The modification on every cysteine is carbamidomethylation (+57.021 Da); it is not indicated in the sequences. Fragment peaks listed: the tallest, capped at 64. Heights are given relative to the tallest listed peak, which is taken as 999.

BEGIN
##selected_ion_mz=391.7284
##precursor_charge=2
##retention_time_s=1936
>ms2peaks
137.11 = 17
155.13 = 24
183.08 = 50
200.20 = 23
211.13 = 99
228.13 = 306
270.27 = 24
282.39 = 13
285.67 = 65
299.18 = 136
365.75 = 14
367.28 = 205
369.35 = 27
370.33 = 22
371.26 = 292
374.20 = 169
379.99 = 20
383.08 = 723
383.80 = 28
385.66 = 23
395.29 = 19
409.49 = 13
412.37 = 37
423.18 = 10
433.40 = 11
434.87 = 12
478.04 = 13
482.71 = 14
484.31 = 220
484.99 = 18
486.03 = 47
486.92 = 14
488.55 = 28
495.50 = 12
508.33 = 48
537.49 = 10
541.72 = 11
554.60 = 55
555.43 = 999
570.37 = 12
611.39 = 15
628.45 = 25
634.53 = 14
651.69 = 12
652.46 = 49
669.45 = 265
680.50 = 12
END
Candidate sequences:
  LNALTDK[+8.0142] (0.99)
Formula: C27[13C]6H59N7[15N]2O12 | Calculated mass: 781.4425 Da | Precursor error: -0.3 ppm | Intensity explained: 75% | Bond coverage: 6 of 6 | Protein: Small ribosomal subunit protein uS3 (rpsC, A6QJ86) | Taxon: Staphylococcus aureus | Residues the ladder does not order: none
Peak annotations: y5 (555.43); parent-18^2 (383.08); b2 (228.13); y3 (371.26); y6 (669.45); y4 (484.31); b3 (299.18); b2-17 (211.13); y6-17 (652.46); b4 (412.37); b6 (628.45); y2 (270.27); y1 (155.13); a2 (200.20)

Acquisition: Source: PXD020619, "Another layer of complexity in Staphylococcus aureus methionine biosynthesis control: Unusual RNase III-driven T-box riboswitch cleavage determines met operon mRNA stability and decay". organism=Staphylococcus aureus subsp. aureus str. Newman. Cleaved with trypsin. Precursors were fragmented using CID. Expect fragment mass errors of up to 0.5 m/z.